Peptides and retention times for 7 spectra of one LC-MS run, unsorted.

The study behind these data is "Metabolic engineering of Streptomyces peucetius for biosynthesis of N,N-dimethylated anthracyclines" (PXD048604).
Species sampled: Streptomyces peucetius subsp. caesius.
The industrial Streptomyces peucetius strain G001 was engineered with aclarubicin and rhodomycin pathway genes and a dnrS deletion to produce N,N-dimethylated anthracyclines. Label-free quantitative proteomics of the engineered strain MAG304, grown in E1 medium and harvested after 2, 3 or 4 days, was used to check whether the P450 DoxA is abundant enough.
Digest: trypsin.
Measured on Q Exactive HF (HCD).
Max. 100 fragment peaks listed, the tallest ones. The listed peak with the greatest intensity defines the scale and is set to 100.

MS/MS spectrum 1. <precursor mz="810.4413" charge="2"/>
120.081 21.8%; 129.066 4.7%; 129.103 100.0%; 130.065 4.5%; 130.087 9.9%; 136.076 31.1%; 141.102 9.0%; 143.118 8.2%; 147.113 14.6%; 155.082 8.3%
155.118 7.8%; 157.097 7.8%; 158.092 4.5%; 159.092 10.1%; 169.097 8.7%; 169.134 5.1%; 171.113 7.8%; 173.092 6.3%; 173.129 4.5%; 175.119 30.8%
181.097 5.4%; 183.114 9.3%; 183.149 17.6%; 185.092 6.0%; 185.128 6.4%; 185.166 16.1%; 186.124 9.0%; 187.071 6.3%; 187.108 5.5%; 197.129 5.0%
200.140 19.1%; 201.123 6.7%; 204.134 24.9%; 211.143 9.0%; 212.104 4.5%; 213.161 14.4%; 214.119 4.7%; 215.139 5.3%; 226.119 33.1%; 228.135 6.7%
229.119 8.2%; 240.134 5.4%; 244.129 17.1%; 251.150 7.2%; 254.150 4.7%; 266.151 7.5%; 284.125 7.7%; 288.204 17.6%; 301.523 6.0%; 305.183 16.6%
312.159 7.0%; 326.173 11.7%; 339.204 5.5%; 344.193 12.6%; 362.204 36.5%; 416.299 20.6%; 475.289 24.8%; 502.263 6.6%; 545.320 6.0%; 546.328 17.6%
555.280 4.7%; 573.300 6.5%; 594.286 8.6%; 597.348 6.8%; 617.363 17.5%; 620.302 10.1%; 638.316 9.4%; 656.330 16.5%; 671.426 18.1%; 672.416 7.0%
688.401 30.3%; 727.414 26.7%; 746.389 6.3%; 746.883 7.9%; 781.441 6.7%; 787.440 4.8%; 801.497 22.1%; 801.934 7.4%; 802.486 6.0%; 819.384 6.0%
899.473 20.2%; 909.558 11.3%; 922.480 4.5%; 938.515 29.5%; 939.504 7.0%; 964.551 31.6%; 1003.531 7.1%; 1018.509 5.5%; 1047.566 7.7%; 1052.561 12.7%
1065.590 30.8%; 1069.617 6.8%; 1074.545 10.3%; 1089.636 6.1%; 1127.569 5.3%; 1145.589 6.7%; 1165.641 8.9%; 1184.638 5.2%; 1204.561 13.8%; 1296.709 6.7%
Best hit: [Gln->pyro-Glu]-QSLDKTYLAAALGTGK
How sure: 99%
Annotated peaks:
147.113	y1
204.134	y2
305.183	y3
362.204	y4
475.289	y5
546.328	y6
617.363	y7
688.401	y8
801.497	y9
964.551	y10
1065.590	y11
597.348	y12++
312.159	b3
555.280	b5
656.330	b6
819.384	b7
502.263	b9++
1074.545	b10
1145.589	b11
573.300	b11++
129.103	y1-H2O
130.087	y1-NH3
186.124	y2-H2O
187.108	y2-NH3
344.193	y4-H2O
638.316	b6-H2O
1127.569	b11-H2O
801.934	p-NH3++
214.119	internal AAA
136.076	Y immonium
Retention time: 52.5 min

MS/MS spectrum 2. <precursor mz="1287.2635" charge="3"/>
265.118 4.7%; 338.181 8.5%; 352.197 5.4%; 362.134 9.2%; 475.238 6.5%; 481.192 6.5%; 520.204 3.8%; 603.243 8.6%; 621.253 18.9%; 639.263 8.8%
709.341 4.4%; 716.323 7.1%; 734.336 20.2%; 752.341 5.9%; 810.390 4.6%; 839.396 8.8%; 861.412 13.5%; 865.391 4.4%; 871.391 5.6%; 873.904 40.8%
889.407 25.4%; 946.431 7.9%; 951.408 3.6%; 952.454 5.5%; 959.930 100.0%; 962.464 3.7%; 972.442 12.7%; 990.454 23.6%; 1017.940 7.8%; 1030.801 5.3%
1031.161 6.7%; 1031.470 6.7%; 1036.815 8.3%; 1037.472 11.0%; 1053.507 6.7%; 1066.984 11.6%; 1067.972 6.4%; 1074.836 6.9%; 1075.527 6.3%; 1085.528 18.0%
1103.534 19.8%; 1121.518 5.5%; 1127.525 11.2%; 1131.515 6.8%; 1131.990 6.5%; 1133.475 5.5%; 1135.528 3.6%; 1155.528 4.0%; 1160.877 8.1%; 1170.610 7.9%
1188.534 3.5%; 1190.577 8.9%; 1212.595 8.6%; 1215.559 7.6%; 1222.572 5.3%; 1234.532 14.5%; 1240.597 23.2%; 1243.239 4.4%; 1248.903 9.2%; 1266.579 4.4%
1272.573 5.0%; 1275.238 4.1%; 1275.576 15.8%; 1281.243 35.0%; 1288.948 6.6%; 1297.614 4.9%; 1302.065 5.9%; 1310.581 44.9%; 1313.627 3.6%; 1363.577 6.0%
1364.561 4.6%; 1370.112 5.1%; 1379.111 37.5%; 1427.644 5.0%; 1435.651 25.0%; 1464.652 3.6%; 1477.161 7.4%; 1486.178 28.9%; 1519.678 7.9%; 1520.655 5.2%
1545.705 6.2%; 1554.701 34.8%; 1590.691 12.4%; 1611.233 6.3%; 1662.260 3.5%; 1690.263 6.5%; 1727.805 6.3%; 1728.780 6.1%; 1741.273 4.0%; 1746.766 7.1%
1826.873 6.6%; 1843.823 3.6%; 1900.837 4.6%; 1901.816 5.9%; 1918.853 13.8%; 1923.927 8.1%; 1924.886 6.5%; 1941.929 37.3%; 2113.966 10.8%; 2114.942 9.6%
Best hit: DTYTGTLHTLHGSTIEVDGDRAGVETYC[Carbamidomethyl]TAYHYR
How sure: 99%
Annotated peaks:
338.181	y2
475.238	y3
709.341	y5
810.390	y6
1133.475	y8
1234.532	y9
1363.577	y10
1519.678	y12
1590.691	y13
873.904	y14++
1918.853	y16
959.930	y16++
1066.984	y18++
1131.515	y19++
1310.581	y23++
1379.111	y24++
1435.651	y25++
1486.178	y26++
1554.701	y27++
1611.233	y28++
1690.263	y30++
1160.877	y31+++
481.192	b4
639.263	b6
752.341	b7
889.407	b8
990.454	b9
1103.534	b10
1240.597	b11
1297.614	b12
1727.805	b16
1826.873	b17
1941.929	b18
2113.966	b20
1135.528	b21++
1313.627	b25++
1728.780	y14-H2O
865.391	y14-NH3++
1843.823	y15-H2O
1900.837	y16-H2O
1901.816	y16-NH3
951.408	y16-NH3++
2114.942	y18-H2O
1302.065	y23-NH3++
1370.112	y24-H2O++
1477.161	y26-H2O++
1545.705	y27-H2O++
362.134	b3-H2O
520.204	b5-H2O
621.253	b6-H2O
734.336	b7-H2O
871.391	b8-H2O
972.442	b9-H2O
1085.528	b10-H2O
1222.572	b11-H2O
1923.927	b18-H2O
962.464	b18-H2O++
1190.577	b23-H2O++
861.412	a8
1212.595	a11
1281.243	p-H2O+++
265.118	internal TY
352.197	internal TLH
Retention time: 41.8 min

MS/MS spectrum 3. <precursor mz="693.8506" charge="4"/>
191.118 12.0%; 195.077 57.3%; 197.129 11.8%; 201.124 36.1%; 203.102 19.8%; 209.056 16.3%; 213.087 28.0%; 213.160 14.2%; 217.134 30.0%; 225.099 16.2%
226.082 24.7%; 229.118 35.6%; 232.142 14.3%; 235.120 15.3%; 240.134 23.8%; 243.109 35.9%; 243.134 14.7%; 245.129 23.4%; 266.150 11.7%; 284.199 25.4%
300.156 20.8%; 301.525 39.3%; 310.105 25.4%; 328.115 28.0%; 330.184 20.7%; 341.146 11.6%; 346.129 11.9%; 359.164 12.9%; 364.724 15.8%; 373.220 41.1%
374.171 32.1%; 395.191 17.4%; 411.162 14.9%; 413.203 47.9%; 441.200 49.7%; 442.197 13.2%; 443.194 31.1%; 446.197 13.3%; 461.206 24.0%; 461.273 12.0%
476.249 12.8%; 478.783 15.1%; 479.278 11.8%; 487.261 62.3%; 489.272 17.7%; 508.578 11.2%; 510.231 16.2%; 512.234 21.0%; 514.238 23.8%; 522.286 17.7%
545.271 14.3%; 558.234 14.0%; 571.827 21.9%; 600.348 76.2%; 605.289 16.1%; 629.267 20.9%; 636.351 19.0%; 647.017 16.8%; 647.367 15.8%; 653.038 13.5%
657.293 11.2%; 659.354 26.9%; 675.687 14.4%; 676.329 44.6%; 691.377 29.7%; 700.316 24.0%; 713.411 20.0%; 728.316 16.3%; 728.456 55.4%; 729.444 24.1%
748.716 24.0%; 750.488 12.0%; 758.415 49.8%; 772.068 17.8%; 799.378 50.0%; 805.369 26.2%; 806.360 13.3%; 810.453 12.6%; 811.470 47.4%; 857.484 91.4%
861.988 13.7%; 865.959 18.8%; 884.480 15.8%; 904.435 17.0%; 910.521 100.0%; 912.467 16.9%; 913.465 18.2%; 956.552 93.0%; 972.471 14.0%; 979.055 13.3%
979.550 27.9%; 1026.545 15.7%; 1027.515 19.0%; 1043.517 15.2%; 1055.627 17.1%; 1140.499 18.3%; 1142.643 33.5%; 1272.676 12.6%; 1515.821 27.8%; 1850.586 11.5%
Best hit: ETDLAAFSHADVPFESVVEKLNPTR
How sure: 99%
Annotated peaks:
373.220	y3
487.261	y4
600.348	y5
364.724	y6++
857.484	y7
956.552	y8
478.783	y8++
1055.627	y9
1142.643	y10
571.827	y10++
636.351	y11++
1515.821	y13
758.415	y13++
675.687	y18+++
772.068	y21+++
346.129	b3
213.087	b2-H2O
328.115	b3-H2O
441.200	b4-H2O
512.234	b5-H2O
1140.499	b11-H2O
203.102	a2
300.156	internal DLA
374.171	internal PFE
411.162	internal SHAD
461.206	internal PFES
Retention time: 64.0 min

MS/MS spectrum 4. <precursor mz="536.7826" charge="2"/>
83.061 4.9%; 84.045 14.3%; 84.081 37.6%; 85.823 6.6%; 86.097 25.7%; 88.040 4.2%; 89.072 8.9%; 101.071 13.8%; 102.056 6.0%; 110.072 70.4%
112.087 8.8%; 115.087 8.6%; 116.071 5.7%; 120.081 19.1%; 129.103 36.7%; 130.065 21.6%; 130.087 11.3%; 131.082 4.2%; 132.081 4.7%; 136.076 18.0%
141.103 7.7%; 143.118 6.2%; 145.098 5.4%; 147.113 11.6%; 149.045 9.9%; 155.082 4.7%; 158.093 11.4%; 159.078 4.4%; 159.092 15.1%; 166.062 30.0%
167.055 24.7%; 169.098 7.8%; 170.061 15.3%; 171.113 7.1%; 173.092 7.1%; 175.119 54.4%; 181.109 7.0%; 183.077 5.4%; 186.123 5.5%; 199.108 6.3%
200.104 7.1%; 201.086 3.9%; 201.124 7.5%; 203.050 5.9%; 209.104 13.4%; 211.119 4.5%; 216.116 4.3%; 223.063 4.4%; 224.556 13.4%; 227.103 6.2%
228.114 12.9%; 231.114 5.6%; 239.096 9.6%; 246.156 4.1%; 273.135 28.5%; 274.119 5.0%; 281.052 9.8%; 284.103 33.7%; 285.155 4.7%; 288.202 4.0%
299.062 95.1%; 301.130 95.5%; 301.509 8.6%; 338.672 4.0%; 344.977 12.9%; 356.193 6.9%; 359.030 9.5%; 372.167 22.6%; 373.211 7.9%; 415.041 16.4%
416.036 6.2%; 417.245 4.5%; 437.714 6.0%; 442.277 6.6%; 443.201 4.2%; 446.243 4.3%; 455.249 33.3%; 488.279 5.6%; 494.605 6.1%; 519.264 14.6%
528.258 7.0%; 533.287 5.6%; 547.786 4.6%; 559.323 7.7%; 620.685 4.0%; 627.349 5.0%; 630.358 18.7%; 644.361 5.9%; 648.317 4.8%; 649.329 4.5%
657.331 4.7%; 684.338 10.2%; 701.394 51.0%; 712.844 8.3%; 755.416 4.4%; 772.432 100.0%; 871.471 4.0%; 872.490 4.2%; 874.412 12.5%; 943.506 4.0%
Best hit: YHAAAAALER
How sure: 99%
Annotated peaks:
175.119	y1
417.245	y3
488.279	y4
559.323	y5
630.358	y6
701.394	y7
772.432	y8
455.249	y9++
301.130	b2
372.167	b3
443.201	b4
158.093	y1-NH3
446.243	y9-H2O++
273.135	a2
181.109	internal HA-CO
209.104	internal HA
285.155	internal AAAA
84.045	E-H2O immonium
86.097	L/I immonium
102.056	E immonium
110.072	H immonium
112.087	R-NH3 immonium
136.076	Y immonium
Retention time: 22.7 min

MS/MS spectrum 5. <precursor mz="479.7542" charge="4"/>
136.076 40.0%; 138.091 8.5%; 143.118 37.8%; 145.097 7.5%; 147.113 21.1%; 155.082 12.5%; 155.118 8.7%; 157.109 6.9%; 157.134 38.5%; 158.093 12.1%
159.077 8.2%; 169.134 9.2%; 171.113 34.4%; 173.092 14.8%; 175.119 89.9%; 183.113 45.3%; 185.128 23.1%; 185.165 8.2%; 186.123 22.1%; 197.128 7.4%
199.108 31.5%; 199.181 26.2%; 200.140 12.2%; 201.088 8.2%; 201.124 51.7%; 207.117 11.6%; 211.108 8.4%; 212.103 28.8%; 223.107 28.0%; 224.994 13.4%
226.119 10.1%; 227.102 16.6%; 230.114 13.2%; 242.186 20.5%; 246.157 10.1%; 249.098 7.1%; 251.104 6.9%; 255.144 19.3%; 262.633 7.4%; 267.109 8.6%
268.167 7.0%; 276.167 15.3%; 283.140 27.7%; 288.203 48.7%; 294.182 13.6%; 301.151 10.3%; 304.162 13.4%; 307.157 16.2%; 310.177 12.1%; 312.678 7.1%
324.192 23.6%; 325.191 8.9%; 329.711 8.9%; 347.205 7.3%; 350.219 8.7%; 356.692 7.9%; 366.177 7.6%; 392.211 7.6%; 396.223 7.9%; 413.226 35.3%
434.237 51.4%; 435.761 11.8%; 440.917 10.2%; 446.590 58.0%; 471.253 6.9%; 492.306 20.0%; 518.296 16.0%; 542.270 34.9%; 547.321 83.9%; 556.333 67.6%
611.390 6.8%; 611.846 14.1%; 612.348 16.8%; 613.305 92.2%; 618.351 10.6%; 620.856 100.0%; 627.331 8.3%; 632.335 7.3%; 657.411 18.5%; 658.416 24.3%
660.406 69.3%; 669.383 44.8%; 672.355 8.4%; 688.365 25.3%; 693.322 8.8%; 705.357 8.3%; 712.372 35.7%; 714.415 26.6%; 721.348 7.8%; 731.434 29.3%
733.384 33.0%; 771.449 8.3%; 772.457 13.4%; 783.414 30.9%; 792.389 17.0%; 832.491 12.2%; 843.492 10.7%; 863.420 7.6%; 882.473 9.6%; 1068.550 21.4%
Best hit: EVLASYGKGEVAVAEHTR
How sure: 99%
Annotated peaks:
175.119	y1
276.167	y2
413.226	y3
207.117	y3++
542.270	y4
613.305	y5
307.157	y5++
712.372	y6
356.692	y6++
783.414	y7
392.211	y7++
882.473	y8
1068.550	y10
627.331	y12++
157.109	y1-H2O
158.093	y1-NH3
262.633	y4-H2O++
211.108	b2-H2O
324.192	b3-H2O
201.124	a2
136.076	Y immonium
Retention time: 32.2 min

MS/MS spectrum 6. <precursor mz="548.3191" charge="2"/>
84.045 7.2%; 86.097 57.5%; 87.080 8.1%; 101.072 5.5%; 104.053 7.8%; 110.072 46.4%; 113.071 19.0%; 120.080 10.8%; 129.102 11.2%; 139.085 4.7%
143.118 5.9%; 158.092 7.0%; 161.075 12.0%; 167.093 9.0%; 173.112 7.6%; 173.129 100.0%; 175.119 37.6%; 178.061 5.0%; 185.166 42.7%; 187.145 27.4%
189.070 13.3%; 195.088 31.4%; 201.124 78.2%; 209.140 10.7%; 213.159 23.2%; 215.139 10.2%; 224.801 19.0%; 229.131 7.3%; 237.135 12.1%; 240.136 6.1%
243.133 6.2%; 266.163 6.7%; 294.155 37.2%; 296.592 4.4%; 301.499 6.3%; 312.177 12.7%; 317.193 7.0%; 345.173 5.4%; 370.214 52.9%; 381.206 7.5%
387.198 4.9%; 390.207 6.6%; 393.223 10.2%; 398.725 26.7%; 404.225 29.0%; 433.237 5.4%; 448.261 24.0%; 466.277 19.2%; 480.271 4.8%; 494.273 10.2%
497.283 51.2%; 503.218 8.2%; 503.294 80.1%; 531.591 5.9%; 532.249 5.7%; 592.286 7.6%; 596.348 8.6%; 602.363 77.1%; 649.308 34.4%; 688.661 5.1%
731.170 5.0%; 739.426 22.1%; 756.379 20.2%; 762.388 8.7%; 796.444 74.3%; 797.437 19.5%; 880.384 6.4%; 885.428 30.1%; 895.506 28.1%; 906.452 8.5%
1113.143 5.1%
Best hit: SLVGHVVSAAR
How sure: 99%
Annotated peaks:
175.119	y1
317.193	y3
404.225	y4
503.294	y5
602.363	y6
739.426	y7
370.214	y7++
796.444	y8
398.725	y8++
895.506	y9
448.261	y9++
201.124	b2
494.273	b5
158.092	y1-NH3
229.131	y2-NH3
387.198	y4-NH3
173.129	a2
466.277	a5
167.093	internal GH-CO
185.166	internal LV-CO
195.088	internal GH
209.140	internal HV-CO
213.159	internal LV
237.135	internal HV
294.155	internal VGH
393.223	internal VGHV
86.097	L/I immonium
110.072	H immonium
Probable co-eluting peptide: GMGSLGAMQSR/2 at m/z 547.76, with b2 189.070, y3 390.207, y5 592.286, y6 649.308, y7 762.388, y9 906.452
Retention time: 30.5 min

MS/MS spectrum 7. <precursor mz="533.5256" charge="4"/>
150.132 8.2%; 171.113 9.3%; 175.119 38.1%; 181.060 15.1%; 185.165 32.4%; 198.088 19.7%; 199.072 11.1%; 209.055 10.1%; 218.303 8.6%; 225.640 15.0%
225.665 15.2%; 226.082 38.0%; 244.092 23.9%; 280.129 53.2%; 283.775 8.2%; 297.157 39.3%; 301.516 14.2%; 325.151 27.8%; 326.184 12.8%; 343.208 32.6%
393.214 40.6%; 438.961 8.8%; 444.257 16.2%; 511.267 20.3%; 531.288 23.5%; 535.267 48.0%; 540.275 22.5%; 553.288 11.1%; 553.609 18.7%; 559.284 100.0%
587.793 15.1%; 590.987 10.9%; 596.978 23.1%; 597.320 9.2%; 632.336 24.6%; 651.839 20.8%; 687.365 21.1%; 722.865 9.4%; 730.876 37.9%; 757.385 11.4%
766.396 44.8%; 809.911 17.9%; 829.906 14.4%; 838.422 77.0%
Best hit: ENVIGSASAKREEQTSTPAR
How sure: 99%
Annotated peaks:
175.119	y1
343.208	y3
444.257	y4
531.288	y5
632.336	y6
587.793	y10++
651.839	y11++
687.365	y12++
730.876	y13++
766.396	y14++
511.267	y14+++
809.911	y15++
540.275	y15+++
838.422	y16++
559.284	y16+++
596.978	y17+++
244.092	b2
326.184	y3-NH3
757.385	y14-H2O++
829.906	y16-NH3++
226.082	b2-H2O
325.151	b3-H2O
171.113	internal IG
Retention time: 22.1 min